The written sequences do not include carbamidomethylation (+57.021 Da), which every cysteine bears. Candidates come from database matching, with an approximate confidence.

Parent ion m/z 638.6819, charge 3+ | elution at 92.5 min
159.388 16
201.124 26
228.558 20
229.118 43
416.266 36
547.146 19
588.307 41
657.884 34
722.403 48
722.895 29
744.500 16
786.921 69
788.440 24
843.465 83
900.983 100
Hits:
- IDLEETGRVLSIGDGIAR - 90%
Modified residues: none; Monoisotopic mass: 1913.0218 Da; Precursor error: +1.1 ppm; Explained intensity: 83%; Cleavages seen: 8 of 17; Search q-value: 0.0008; Observed mass: 1913.024 Da; Residues whose order the peaks leave open: T6-L10, S11-I12, G13-D14, G15-R18
Fragment assignments:
mz,ion
201.124,a2
229.118,b2
416.266,y4
588.307,y6
657.884,y13++
722.403,y14++
786.921,y15++
788.440,y8
843.465,y16++
900.983,y17++

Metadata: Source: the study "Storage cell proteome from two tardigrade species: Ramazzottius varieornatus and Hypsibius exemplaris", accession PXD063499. Organisms in this study: Ramazzottius varieornatus and Hypsibius exemplaris. The sample: material: storage cells; treatment: starved 48 h. The peptides result from digestion with trypsin. Fragmentation by HCD; spectra measured on Orbitrap Exploris 480.